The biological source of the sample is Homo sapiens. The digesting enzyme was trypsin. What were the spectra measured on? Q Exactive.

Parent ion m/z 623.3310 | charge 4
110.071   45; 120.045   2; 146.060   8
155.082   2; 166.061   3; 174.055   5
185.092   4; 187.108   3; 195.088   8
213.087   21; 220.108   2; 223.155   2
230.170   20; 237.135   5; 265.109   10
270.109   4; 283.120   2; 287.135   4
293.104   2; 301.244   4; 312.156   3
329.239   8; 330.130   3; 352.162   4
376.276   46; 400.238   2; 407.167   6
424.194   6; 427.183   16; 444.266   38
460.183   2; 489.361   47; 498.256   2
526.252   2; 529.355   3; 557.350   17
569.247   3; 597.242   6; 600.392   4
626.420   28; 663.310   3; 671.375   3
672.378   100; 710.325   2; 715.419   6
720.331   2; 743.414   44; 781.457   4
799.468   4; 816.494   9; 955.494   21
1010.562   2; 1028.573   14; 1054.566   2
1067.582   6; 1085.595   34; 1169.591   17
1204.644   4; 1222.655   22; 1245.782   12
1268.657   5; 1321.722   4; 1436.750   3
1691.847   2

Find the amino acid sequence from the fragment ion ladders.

Charge 4+ and m/z 623.3310 put the neutral mass of the precursor at 2489.295 Da.

Start at 19.018 (water plus a proton) and follow the y series from the C-terminus:
y1 376.276: +357.258 = K(+229.16)
y2 489.361: +113.085 = L/I
y3 626.420: +137.059 = H
y4 816.494: +190.074 = W(+3.99)
y6 1028.573: +212.079 = a gap, perhaps D + P
y7 1085.595: +57.022 = G
y8 1222.655: +137.060 = H
y9 1321.722: +99.067 = V
y10 1436.750: +115.028 = D
End of the y ladder to MH+: 1053.55 = unidentified residues

b-ion ladder, read starting at the N-terminus, from a single proton (1.007):
b1 329.239: +328.232 = V with the terminal +229.16
b2 444.266: +115.027 = D
b3 557.350: +113.084 = L/I
b4 672.378: +115.028 = D
b5 743.414: +71.036 = A
b7 955.494: +212.080 = a gap, perhaps D + P
b8 1054.566: +99.072 = V
b9 1169.591: +115.025 = D
b10 1268.657: +99.066 = V

Sequence with mass gaps: [TMT6plex]-VDLDA[212.080]VDVHG[212.079]W[Trp->Kynurenin]HLK[TMT6plex]. Mass does not tell L from I, so L stands for either.

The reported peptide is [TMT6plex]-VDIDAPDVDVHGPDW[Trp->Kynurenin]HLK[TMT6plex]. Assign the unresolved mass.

212.080 Da is PD, whose residues add up to 212.080.
212.079 Da is PD, whose residues add up to 212.080.
Whole peptide: calculated 2489.296 Da, measured 2489.295.

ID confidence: strong
Peak assignments:
376.276	y1
489.361	y2
626.420	y3
816.494	y4
1028.573	y6
1085.595	y7
1222.655	y8
1321.722	y9
1436.750	y10
329.239	b1
444.266	b2
557.350	b3
672.378	b4
743.414	b5
955.494	b7
1054.566	b8
1169.591	b9
1268.657	b10
799.468	y4-NH3
400.238	y4-NH3 2+
1010.562	y6-H2O
1067.582	y7-H2O
1204.644	y8-H2O
301.244	a1
529.355	a3
715.419	a5
155.082	internal GP
185.092	internal PD-CO
195.088	internal HG
213.087	internal PD
237.135	internal VH
270.109	internal GPD
312.156	internal PDV
330.130	internal DVD
352.162	internal DVH
407.167	internal HGPD
427.183	internal PDVD
460.183	internal GPDW[Trp->Kynurenin]
526.252	internal PDVDV
663.310	internal PDVDVH
110.071	imm. H
230.170	intact tag